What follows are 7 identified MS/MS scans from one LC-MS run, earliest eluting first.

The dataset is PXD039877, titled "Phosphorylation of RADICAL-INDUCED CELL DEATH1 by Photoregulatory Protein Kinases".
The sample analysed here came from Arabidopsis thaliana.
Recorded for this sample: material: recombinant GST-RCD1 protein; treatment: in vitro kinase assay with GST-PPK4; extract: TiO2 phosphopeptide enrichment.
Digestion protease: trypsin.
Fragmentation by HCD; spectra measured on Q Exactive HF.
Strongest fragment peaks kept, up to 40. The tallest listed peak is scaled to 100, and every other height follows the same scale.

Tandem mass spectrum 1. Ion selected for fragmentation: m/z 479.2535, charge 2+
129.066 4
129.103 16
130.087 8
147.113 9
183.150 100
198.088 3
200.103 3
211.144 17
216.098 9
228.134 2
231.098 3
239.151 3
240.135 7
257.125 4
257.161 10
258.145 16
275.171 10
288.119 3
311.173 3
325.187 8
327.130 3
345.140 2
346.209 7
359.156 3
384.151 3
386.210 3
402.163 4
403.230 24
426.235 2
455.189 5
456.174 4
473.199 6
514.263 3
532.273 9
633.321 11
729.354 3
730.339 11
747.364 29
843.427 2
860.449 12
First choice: PINTEGAQK
Confidence: 99%
Also possible: nothing close
Peaks accounted for:
- 183.15: a2
- 747.36: y7
- 403.23: y4
- 211.14: b2
- 258.15: y2-NH3
- 129.10: y1-H2O
- 860.45: y8
- 730.34: y7-NH3
- 633.32: y6
- 275.17: y2
- 257.16: y2-H2O
- 532.27: y5
- 147.11: y1
- 216.10: internal-NT
- 130.09: y1-NH3
- 325.19: b3
- 346.21: y3
- 257.13: internal-GAQ
- 129.07: internal-GA
- 402.16: internal-NTEG
- 514.26: y5-H2O
- 729.35: y7-H2O
- 359.16: internal-TEGA
- 200.10: internal-AQ
- 198.09: internal-NT-H2O
- 327.13: internal-NTE-H2O
- 231.10: internal-TE
- 288.12: internal-TEG
- 345.14: internal-NTE
- 426.24: b4
- 228.13: internal-IN
- 843.43: y8-NH3

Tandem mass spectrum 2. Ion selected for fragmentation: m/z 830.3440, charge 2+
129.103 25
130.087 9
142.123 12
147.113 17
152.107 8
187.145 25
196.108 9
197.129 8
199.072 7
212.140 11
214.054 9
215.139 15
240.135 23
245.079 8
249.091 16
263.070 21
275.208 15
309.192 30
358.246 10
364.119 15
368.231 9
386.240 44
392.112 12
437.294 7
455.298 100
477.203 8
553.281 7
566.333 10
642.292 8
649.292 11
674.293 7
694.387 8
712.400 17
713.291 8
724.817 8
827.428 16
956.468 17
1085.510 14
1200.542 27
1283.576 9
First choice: LTM(+15.99)DEEDEQPT(+79.97)KK
Confidence: 99%
Also possible: nothing close
Peaks accounted for:
- 455.30: y4-H3PO4
- 1200.54: y10-H3PO4
- 129.10: y1-H2O
- 187.15: a2
- 263.07: internal-M(+15.99)D
- 956.47: y8-H3PO4
- 712.40: y6-H3PO4
- 147.11: y1
- 827.43: y7-H3PO4
- 249.09: internal-TM(+15.99)
- 364.12: internal-TM(+15.99)D
- 215.14: b2
- 275.21: y2
- 1085.51: y9-H3PO4
- 392.11: internal-M(+15.99)DE
- 358.25: y3-H3PO4
- 130.09: y1-NH3
- 245.08: internal-DE
- 477.20: b4
- 197.13: b2-H2O
- 724.82: y12-H3PO4++
- 674.29: y11-H3PO4++
- 553.28: y4

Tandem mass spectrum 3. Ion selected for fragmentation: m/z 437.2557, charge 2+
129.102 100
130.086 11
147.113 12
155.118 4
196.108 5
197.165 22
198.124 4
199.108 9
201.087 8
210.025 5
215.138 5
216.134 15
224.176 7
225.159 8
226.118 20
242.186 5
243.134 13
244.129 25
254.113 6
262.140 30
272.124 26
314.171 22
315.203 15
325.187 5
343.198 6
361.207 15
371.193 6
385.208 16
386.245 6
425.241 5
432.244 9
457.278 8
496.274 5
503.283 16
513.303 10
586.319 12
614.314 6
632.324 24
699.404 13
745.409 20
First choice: KLEAAVS(+27.99)K
Confidence: 90%
Also possible: nothing close
Peaks accounted for:
- 129.10: y1-H2O
- 262.14: y2
- 272.12: internal-EAA
- 244.13: y2-H2O
- 632.32: y6
- 314.17: internal-LEA
- 745.41: y7
- 503.28: y5
- 385.21: internal-LEAA
- 361.21: y3
- 147.11: y1
- 130.09: y1-NH3
- 513.30: b5
- 432.24: y4
- 225.16: b2-NH3
- 224.18: b2-H2O
- 614.31: y6-H2O
- 371.19: internal-EAAV
- 343.20: y3-H2O
- 254.11: internal-EAA-H2O
- 496.27: b5-NH3
- 242.19: b2
- 425.24: b4-NH3

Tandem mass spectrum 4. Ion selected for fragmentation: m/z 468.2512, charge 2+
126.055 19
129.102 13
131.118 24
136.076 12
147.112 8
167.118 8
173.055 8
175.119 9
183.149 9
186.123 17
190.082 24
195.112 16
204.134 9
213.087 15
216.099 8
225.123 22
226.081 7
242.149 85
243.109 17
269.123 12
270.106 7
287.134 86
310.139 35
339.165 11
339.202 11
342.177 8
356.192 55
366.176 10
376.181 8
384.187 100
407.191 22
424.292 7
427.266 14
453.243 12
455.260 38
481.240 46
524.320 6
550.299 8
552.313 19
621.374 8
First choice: LQNVPPPNG
Confidence: 99%
Also possible: nothing close
Peaks accounted for:
- 384.19: y4
- 287.13: y3
- 242.15: b2
- 356.19: b3
- 481.24: y5
- 455.26: b4
- 190.08: y2
- 225.12: b2-NH3
- 552.31: b5
- 243.11: internal-QN
- 195.11: internal-PP
- 427.27: a4
- 269.12: y3-H2O
- 339.17: b3-NH3
- 366.18: y4-H2O
- 342.18: internal-QNV
- 173.06: y2-NH3
- 167.12: internal-PP-CO
- 270.11: y3-NH3
- 524.32: a5

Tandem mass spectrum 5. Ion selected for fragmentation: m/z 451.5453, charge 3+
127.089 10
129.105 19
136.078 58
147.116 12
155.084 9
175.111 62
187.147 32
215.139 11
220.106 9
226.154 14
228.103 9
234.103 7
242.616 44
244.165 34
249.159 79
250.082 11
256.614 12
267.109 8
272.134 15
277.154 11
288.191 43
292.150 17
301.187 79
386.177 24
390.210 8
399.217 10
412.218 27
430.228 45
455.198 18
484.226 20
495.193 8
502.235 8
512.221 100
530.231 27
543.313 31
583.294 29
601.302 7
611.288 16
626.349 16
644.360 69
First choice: RDNS(+79.97)GVTLEGPK
Confidence: 98%
Also possible: nothing close
Peaks accounted for:
- 512.22: b5-H3PO4
- 301.19: y3
- 644.36: y6
- 430.23: y4
- 244.17: y2
- 543.31: y5
- 412.22: y4-H2O
- 386.18: b3
- 484.23: y9++
- 455.20: b4-H3PO4
- 611.29: b6-H3PO4
- 626.35: y6-H2O
- 272.13: b2
- 226.15: y2-H2O
- 256.61: b5-H3PO4++
- 215.14: internal-TL
- 228.10: b4-H3PO4++

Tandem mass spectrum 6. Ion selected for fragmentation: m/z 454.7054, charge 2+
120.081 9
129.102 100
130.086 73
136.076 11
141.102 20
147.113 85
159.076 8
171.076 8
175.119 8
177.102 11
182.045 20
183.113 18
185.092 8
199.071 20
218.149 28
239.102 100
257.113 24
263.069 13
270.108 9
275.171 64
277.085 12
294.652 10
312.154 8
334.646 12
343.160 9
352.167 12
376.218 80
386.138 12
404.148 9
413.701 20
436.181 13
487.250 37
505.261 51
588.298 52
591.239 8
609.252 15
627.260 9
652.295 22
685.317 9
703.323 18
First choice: (+27.99)-LDM(+15.99)ETGAK
Confidence: 90%
Also possible: nothing close
Peaks accounted for:
- 129.10: y1-H2O
- 239.10: b2-H2O
- 147.11: y1
- 376.22: y4
- 130.09: y1-NH3
- 275.17: y3
- 588.30: y6-CH4SO
- 505.26: y5
- 487.25: y5-H2O
- 218.15: y2
- 257.11: b2
- 652.30: y6
- 703.32: y7-CH4SO
- 263.07: internal-DM(+15.99)
- 386.14: b3-H2O
- 277.09: internal-M(+15.99)E
- 627.26: b6-CH4SO
- 404.15: b3
- 159.08: internal-TG

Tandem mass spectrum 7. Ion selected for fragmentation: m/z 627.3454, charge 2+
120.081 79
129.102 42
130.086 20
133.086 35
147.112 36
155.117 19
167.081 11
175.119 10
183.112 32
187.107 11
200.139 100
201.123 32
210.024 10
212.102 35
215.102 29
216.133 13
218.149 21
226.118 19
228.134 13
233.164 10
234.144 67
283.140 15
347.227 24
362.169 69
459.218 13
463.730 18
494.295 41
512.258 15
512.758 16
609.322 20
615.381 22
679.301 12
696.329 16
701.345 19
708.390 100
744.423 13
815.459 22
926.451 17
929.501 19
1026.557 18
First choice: NLPNAEGNLIAK
Confidence: 99%
Also possible: nothing close
Peaks accounted for:
- 200.14: a2
- 129.10: y1-H2O
- 147.11: y1
- 201.12: y2-NH3
- 815.46: y8
- 615.38: y6
- 218.15: y2
- 130.09: y1-NH3
- 929.50: y9
- 1026.56: y10
- 696.33: b7
- 283.14: internal-PNA
- 744.42: y7
- 228.13: b2
- 679.30: b7-NH3